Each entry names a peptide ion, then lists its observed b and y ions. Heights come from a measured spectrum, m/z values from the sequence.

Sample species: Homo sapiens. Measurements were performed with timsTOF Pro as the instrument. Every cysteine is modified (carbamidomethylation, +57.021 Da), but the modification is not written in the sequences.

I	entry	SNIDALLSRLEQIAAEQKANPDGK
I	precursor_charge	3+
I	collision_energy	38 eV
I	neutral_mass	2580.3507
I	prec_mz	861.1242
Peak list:
315.166|43.6 = b3 / 416.214|100.0 = y4 / 501.230|55.6 = b5
530.257|60.7 = y5 / 564.786|87.2 = y11²⁺ / 601.294|62.4 = y6
614.314|41.9 = b6 / 670.862|74.4 = b12²⁺ / 727.398|70.9 = b7
727.404|64.1 = b13²⁺ / 729.389|50.4 = y7 / 857.448|25.6 = y8
927.987|55.6 = y17²⁺ / 970.532|53.0 = b9 / 984.529|82.9 = y18²⁺
986.490|23.1 = y9 / 1041.071|70.9 = y19²⁺ / 1057.527|38.5 = y10
1076.590|95.7 = y20²⁺ / 1083.579|49.6 = b20²⁺ / 1083.616|37.6 = b10
1134.103|65.8 = y21²⁺ / 1190.645|53.0 = y22²⁺ / 1212.658|42.7 = b11
1241.648|53.9 = y12

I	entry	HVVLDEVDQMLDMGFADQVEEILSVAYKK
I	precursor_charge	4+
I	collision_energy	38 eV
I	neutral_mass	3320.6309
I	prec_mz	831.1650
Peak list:
237.135|15.0 = b2 / 275.208|10.3 = y2 / 336.203|9.6 = b3
347.182|17.7 = b6²⁺ / 396.716|15.2 = b7²⁺ / 438.271|20.1 = y3
449.287|21.4 = b4 / 454.230|17.6 = b8²⁺ / 461.292|10.5 = y8²⁺
509.308|29.2 = y4 / 518.259|11.5 = b9²⁺ / 564.314|22.5 = b5
583.779|19.0 = b10²⁺ / 608.377|19.0 = y5 / 639.869|16.0 = y11²⁺
640.321|15.7 = b11²⁺ / 693.357|100.0 = b6 / 695.409|7.2 = y6
697.835|25.0 = b12²⁺ / 703.898|10.8 = y12²⁺ / 761.412|14.5 = y13²⁺
763.355|7.3 = b13²⁺ / 792.425|32.3 = b7 / 796.930|15.2 = y14²⁺
808.493|4.6 = y7 / 870.464|15.5 = y15²⁺ / 898.975|39.7 = y16²⁺
907.452|24.7 = b8 / 921.577|7.0 = y8 / 964.495|15.0 = y17²⁺
1022.009|44.1 = y18²⁺ / 1035.510|23.7 = b9 / 1050.619|10.0 = y9
1078.551|28.8 = y19²⁺ / 1144.071|12.5 = y20²⁺ / 1166.551|16.0 = b10
1179.662|11.4 = y10 / 1208.100|15.9 = y21²⁺ / 1265.614|6.3 = y22²⁺
1278.730|14.1 = y11 / 1279.635|1.5 = b11 / 1357.638|6.7 = b24²⁺
1394.662|5.5 = b12 / 1406.789|7.7 = y12 / 1592.853|3.8 = y14

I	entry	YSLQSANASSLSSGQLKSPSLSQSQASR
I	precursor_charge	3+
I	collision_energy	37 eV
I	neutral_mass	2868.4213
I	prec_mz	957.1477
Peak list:
364.187|23.1 = b3 / 492.245|100.0 = b4 / 579.277|21.5 = b5
650.314|32.2 = b6 / 694.878|43.8 = y13²⁺ / 764.357|62.8 = b7
835.394|39.7 = b8 / 874.450|89.3 = y17²⁺ / 1053.543|62.0 = y21²⁺
1054.037|57.9 = b21²⁺ / 1060.538|53.7 = y10 / 1110.564|47.9 = y22²⁺

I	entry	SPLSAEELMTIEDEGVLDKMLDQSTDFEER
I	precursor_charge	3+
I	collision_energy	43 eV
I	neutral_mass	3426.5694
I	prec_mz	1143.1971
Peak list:
385.208|89.9 = b4 / 456.245|69.7 = b5 / 827.415|49.4 = b8
883.379|10.1 = y7 / 958.455|80.9 = b9 / 1006.467|84.3 = y17²⁺
1011.438|50.6 = y8 / 1059.503|75.3 = b10 / 1172.587|79.8 = b11
1235.568|100.0 = y21²⁺ / 1301.088|58.4 = y22²⁺

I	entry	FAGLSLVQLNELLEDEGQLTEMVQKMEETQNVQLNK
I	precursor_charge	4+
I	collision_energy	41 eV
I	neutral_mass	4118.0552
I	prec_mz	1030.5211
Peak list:
389.218|44.8 = b4 / 589.334|62.8 = b6 / 601.367|33.7 = y5
688.403|32.6 = b7 / 715.410|47.7 = y6 / 731.372|48.8 = y12²⁺
816.461|33.1 = b8 / 844.935|30.2 = y14²⁺ / 910.456|66.8 = y15²⁺
929.545|47.7 = b9 / 974.977|40.7 = y16²⁺ / 1025.501|47.7 = y17²⁺
1043.588|26.7 = b10 / 1073.559|33.1 = y9 / 1082.043|100.0 = y18²⁺
1146.072|50.6 = y19²⁺ / 1172.631|16.3 = b11 / 1174.583|50.6 = y20²⁺
1202.601|37.8 = y10 / 1239.104|40.1 = y21²⁺ / 1296.618|12.8 = y22²⁺
1361.139|12.2 = y23²⁺ / 1417.681|39.0 = y24²⁺

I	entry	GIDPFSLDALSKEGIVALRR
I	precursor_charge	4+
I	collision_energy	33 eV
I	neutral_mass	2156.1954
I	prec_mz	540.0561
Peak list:
392.761|23.5 = y7²⁺ / 444.304|23.2 = y3 / 457.283|19.9 = y8²⁺
515.341|21.7 = y4 / 521.330|41.3 = y9²⁺ / 564.846|23.2 = y10²⁺
621.388|26.1 = y11²⁺ / 656.907|40.2 = y12²⁺ / 714.420|100.0 = y13²⁺
727.494|21.4 = y6 / 770.962|31.9 = y14²⁺ / 784.515|24.3 = y7
814.478|49.6 = y15²⁺ / 913.558|22.1 = y8 / 1041.653|8.7 = y9

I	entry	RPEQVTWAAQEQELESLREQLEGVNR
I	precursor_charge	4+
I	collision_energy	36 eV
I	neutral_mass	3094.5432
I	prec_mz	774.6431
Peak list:
449.233|31.7 = b7²⁺ / 484.751|43.5 = b8²⁺ / 511.262|19.6 = b4
520.270|28.3 = b9²⁺ / 550.794|40.4 = y9²⁺ / 607.336|23.5 = y10²⁺
610.331|23.9 = b5 / 648.820|37.4 = b11²⁺ / 650.852|41.7 = y11²⁺
687.378|39.6 = y6 / 711.378|29.6 = b6 / 715.373|100.0 = y12²⁺
771.915|50.0 = y13²⁺ / 815.437|51.3 = y7 / 836.437|36.5 = y14²⁺
897.458|49.1 = b7 / 898.434|31.7 = b15²⁺ / 900.466|28.3 = y15²⁺
964.987|35.2 = y16²⁺ / 968.495|35.2 = b8 / 1029.016|38.7 = y17²⁺
1039.532|41.3 = b9 / 1064.535|36.1 = y18²⁺ / 1100.054|36.5 = y19²⁺
1100.581|45.7 = y9 / 1296.633|18.7 = b11

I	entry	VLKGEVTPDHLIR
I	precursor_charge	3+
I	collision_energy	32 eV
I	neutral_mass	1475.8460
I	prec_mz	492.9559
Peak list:
288.203|50.6 = y2 / 401.287|43.7 = y3 / 470.261|23.6 = b9²⁺
527.319|44.3 = b5 / 538.346|100.0 = y4 / 626.387|30.5 = b6
653.373|5.7 = y5 / 750.426|49.4 = y6 / 851.473|39.6 = y7
950.542|38.5 = y8 / 1136.606|35.1 = y10

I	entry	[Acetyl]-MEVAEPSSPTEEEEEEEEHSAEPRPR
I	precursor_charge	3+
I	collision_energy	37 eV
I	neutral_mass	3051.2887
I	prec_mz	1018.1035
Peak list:
303.101|93.8 = b2 / 402.169|82.2 = b3 / 473.206|65.9 = b4
602.249|100.0 = b5 / 1133.988|59.7 = y19²⁺ / 1226.031|52.7 = y21²⁺
1290.552|45.7 = y22²⁺ / 1326.071|55.0 = y23²⁺ / 1329.552|7.0 = b12

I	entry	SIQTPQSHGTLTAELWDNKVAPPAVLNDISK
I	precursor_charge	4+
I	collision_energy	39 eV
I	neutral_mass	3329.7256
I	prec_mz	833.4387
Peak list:
329.182|35.6 = b3 / 430.230|15.9 = b4 / 462.256|44.7 = y4
527.282|8.0 = b5 / 527.301|100.0 = y10²⁺ / 576.299|28.8 = y5
676.401|39.8 = y13²⁺ / 689.383|20.1 = y6 / 742.373|57.6 = b7
788.451|23.5 = y7 / 790.936|19.7 = y15²⁺ / 859.488|12.9 = y8
875.942|45.5 = b16²⁺ / 883.975|8.7 = y16²⁺ / 936.453|22.7 = b9
956.541|32.2 = y9 / 1037.501|3.4 = b10 / 1053.594|25.8 = y10
1104.058|25.4 = b20²⁺ / 1124.631|30.3 = y11 / 1139.577|37.5 = b21²⁺
1147.623|17.8 = y21²⁺ / 1223.699|39.0 = y12 / 1226.658|23.5 = y23²⁺
1501.783|3.4 = y28²⁺

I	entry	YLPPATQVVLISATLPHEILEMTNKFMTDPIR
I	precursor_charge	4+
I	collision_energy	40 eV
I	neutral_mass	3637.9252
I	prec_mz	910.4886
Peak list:
277.155|54.6 = b2 / 385.256|100.0 = y3 / 471.260|18.6 = b4
500.283|50.0 = y4 / 504.271|64.0 = y8²⁺ / 561.292|47.7 = y9²⁺
601.330|25.0 = y5 / 643.345|26.7 = b6 / 677.336|34.3 = y11²⁺
732.371|82.6 = y6 / 798.400|52.3 = y13²⁺ / 870.472|52.3 = b8
879.439|43.0 = y7 / 919.463|38.4 = y15²⁺ / 969.540|23.3 = b9
1007.534|59.3 = y8 / 1036.519|52.9 = y17²⁺ / 1082.625|55.8 = b10
1093.061|47.7 = y18²⁺ / 1121.577|22.1 = y9 / 1143.585|41.9 = y19²⁺
1179.103|48.8 = y20²⁺ / 1222.619|48.8 = y21²⁺ / 1222.625|72.7 = y10
1279.161|47.7 = y22²⁺ / 1335.703|37.8 = y23²⁺ / 1353.665|16.9 = y11
1353.778|14.0 = b13 / 1385.238|50.0 = y24²⁺

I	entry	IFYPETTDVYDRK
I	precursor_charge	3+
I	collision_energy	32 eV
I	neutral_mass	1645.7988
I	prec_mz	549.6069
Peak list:
303.214|49.6 = y2 / 418.241|63.0 = y3 / 499.251|92.1 = y8²⁺
563.772|79.5 = y9²⁺ / 581.304|29.1 = y4 / 612.299|92.9 = y10²⁺
680.373|100.0 = y5 / 795.400|51.2 = y6 / 896.447|23.6 = y7
997.495|47.2 = y8 / 1126.537|22.8 = y9 / 1223.590|19.7 = y10

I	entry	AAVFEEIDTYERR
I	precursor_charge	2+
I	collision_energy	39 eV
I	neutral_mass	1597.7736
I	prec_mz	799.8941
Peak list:
242.150|32.9 = b3 / 331.220|100.0 = y2 / 518.261|74.4 = b5
623.326|75.6 = y4 / 724.374|70.8 = y5 / 952.485|58.5 = y7
1081.527|53.7 = y8 / 1357.638|63.4 = y10

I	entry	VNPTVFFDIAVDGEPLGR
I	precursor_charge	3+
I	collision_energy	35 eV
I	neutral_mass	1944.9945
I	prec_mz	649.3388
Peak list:
221.642|40.2 = y4²⁺ / 232.140|41.0 = y2 / 345.224|15.9 = y3
412.219|39.0 = b4 / 442.277|55.8 = y4 / 511.287|33.5 = b5
571.320|27.1 = y5 / 628.341|100.0 = y6 / 658.356|23.9 = b6
743.368|63.7 = y7 / 805.424|20.7 = b7 / 842.437|39.5 = y8
913.474|55.0 = y9 / 920.451|23.1 = b8 / 1104.572|13.5 = b10
1141.585|19.5 = y11 / 1635.838|3.6 = y15